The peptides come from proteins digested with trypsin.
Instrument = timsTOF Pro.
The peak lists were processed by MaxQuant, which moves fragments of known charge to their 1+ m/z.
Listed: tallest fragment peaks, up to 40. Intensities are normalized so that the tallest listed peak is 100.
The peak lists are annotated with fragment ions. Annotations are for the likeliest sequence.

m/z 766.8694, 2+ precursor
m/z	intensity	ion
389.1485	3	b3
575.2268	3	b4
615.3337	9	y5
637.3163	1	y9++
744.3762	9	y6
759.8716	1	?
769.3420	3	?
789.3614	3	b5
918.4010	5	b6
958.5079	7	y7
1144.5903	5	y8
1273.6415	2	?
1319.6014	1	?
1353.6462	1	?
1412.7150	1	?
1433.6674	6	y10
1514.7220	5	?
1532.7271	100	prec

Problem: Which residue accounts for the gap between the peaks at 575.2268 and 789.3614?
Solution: Gap 214.1346: lysine (K) with hydroxyisobutyrylation, residue mass 214.1317.

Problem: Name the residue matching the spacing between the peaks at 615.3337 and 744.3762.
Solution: Here the gap is 129.0425, a match for glutamate (E) with its residue mass of 129.0426.

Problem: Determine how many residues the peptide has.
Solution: 11 residues.

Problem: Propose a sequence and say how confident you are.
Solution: VC(+57.02)EWK(+86.04)EPEELK
Posterior probability: 90%

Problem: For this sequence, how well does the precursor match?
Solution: The error is +0.9 ppm, given a calculated m/z of 766.8687.